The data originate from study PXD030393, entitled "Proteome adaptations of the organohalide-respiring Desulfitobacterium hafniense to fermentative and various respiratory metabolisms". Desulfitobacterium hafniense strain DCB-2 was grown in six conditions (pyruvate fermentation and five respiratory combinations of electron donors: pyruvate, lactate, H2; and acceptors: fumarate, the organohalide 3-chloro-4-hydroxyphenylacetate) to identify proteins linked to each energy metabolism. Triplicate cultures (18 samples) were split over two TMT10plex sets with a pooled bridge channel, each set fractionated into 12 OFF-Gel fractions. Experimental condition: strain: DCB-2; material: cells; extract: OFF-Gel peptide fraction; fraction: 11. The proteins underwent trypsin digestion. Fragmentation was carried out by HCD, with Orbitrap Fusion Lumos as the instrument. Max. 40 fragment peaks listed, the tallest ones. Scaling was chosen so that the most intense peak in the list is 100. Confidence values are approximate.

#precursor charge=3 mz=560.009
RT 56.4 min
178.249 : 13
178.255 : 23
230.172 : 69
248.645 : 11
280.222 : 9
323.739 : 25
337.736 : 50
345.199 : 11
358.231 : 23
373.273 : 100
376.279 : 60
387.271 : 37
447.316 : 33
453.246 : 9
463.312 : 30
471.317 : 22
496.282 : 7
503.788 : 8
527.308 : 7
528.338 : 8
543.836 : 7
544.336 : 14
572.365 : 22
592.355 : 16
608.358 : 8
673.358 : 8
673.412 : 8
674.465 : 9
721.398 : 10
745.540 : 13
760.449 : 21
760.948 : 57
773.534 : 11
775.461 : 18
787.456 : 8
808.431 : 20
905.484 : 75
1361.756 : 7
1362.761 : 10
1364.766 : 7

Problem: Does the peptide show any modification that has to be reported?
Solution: Yes. The peptide carries the following: a TMT 6/10/11-plex tag on the N-terminus, a TMT 6/10/11-plex tag on K1, deamidation on Q6 and a TMT 6/10/11-plex tag on K9.

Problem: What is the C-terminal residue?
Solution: Lysine, K.

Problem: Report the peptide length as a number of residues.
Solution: Residue count: 9.

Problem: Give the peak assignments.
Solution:
mz,ion
230.172,intact tag
337.736,b2++
376.279,y1+
387.271,b3++
453.246,y6++
463.312,y2+
543.836,b6++
592.355,y3+
608.358,b7++
674.465,b2+
721.398,y4+
745.540,a3+
773.534,b3+
808.431,y5+
905.484,y6+

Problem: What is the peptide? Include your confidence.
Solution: [+229.1629]-K[+229.1629]SVPSQ[+0.9840]ESK[+229.1629]
Assignment confidence: 99%
Not ruled out: none close